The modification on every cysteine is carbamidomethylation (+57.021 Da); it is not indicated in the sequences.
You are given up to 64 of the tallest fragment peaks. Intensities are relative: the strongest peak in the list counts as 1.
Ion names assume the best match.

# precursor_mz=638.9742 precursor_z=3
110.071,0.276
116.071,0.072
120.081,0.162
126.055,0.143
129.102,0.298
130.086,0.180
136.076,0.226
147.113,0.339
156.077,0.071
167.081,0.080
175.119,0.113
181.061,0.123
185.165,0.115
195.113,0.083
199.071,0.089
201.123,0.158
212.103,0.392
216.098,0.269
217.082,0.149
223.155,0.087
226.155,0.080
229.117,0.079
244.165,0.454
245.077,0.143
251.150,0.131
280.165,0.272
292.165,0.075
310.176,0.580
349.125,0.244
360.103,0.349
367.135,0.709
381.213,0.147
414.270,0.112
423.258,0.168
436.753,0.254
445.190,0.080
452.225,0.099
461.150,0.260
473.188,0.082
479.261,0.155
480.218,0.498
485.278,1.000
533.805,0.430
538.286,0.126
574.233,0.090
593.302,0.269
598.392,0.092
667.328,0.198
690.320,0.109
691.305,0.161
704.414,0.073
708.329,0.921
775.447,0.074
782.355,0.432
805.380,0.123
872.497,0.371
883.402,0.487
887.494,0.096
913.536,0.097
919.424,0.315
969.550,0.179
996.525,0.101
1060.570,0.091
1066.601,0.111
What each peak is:
mz,ion
110.071,immonium H
129.102,y1-H2O
130.086,y1-NH3
136.076,immonium Y
147.113,y1
199.071,internal TD-H2O
201.123,internal LD-CO
212.103,internal PN
217.082,internal TD
223.155,internal HI-CO
229.117,internal LD
245.077,internal DE
251.150,internal HI
292.165,y2-H2O
310.176,y2
349.125,b3-H2O
360.103,internal DED
367.135,b3
423.258,y3
452.225,a4
461.150,internal TDED
473.188,internal DEDI
479.261,internal DHIL
480.218,b4
538.286,y4
593.302,b5
667.328,y5
690.320,b6-H2O
691.305,b6-NH3
708.329,b6
782.355,y6
805.380,b7
883.402,y7
919.424,b8
What it could be:
#1 NDHILDPNLTDEDIYK: very high
Precursor mass error: +0.0 ppm | Explained intensity: 62% | Bond coverage: 13 of 15 | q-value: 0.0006

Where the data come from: The study covers Spodoptera frugiperda and Trichoplusia ni. The sample: strain: Sf21; material: cells; extract: tryptic peptides, high pH reversed-phase prefractionated; method: MaxQuant Andromeda peak list, HCD FTMS. The peptides result from digestion with trypsin. Processing: isotope clusters collapsed and converted to charge 1; other peaks left as measured.